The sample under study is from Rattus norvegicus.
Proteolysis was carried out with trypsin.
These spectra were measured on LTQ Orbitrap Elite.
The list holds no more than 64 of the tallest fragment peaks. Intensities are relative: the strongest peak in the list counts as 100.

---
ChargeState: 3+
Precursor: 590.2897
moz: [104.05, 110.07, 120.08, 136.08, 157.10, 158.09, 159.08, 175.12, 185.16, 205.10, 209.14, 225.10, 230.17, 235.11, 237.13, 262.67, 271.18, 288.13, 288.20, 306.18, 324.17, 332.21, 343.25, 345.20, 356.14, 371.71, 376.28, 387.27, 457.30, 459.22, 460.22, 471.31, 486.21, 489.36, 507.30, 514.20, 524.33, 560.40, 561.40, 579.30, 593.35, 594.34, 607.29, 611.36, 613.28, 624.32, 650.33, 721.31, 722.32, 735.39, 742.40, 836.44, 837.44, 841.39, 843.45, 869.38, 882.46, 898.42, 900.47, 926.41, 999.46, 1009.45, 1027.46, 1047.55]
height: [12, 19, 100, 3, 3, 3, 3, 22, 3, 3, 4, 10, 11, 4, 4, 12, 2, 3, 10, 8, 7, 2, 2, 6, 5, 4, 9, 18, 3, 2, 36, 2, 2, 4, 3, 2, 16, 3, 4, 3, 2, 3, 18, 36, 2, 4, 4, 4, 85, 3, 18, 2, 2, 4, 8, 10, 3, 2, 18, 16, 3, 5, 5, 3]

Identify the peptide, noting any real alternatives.
[+229.1629]-DDFDFGTMSHVIR, probability 0.99

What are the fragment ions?
  104.05 M immonium
  110.07 H immonium
  120.08 F immonium
  158.09 y1-NH3
  159.08 internal-GT
  175.12 y1
  209.14 internal-HV-CO
  225.10 internal-SH
  230.17 cleaved tag
  237.13 internal-HV
  262.67 y4²⁺
  271.18 y2-NH3
  288.20 y2
  306.18 y5²⁺
  324.17 internal-SHV
  345.20 b1
  356.14 internal-MSH
  371.71 y6²⁺
  387.27 y3
  460.22 b2
  507.30 y4-NH3
  524.33 y4
  579.30 a3
  593.35 y5-H2O
  594.34 y5-NH3
  607.29 b3
  611.36 y5
  722.32 b4
  742.40 y6
  841.39 a5
  843.45 y7
  869.38 b5
  882.46 y8-H2O
  898.42 a6
  900.47 y8
  926.41 b6
  999.46 a7
  1009.45 b7-H2O
  1027.46 b7
  1047.55 y9